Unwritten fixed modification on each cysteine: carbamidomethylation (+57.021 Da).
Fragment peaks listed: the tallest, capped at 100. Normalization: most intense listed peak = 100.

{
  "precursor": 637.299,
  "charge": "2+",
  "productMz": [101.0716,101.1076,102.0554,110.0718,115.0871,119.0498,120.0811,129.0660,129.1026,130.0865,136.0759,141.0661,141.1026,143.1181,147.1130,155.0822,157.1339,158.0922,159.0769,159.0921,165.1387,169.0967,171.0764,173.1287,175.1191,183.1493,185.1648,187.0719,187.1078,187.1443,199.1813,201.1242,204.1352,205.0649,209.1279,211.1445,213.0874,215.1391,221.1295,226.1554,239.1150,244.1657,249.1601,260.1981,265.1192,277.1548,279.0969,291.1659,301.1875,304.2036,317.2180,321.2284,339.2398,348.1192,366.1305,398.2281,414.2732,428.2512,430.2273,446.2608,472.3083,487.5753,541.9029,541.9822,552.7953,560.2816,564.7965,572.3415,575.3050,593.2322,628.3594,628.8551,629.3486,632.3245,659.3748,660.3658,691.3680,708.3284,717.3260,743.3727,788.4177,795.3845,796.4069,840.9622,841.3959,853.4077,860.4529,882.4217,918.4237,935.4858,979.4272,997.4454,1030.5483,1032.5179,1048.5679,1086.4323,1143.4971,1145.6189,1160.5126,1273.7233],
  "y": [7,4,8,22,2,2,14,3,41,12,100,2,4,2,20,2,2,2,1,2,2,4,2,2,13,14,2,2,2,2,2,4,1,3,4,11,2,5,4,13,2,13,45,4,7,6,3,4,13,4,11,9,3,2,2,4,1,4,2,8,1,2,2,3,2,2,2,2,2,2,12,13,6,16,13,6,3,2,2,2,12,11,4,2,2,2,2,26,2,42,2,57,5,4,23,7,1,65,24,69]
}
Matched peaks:
  147.1130 y1 +K
  260.1981 y2 +L
  317.2180 y3 +G
  446.2608 y4 +E
  575.3050 y5 +E
  632.3245 y6 +G
  795.3845 y7 +Y
  882.4217 y8 +S
  997.4454 y9 +D
  1160.5126 y10 +Y
  277.1548 b2 +IY
  129.1026 y1-H2O
  130.0865 y1-NH3
  428.2512 y4-H2O
  249.1601 a2
  348.1192 int. YDS-H2O
  366.1305 int. YDS
  101.1076 imm(K)
  102.0554 imm(E)
  136.0759 imm(Y)
Sequences that fit: {"IYDSYGEEGLK": 0.99}
PTMs: none
Molecular formula: C57H84N12O21
Calculated monoisotopic mass: 1272.5874 Da
Explained intensity: 43%
Protein match: Chaperone protein DNAJ, putative (Tb10.6k15.2000, Q38AB7)
Taxon: Trypanosoma brucei
Precursor neutral mass: 1272.583 Da

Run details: The analysed material came from Trypanosoma brucei. The sample: material: cells; time: bloodstream form. The proteins underwent trypsin digestion. These spectra were measured on Q Exactive. Fragment m/z values are singly charged equivalents where a charge could be assigned, and as recorded otherwise.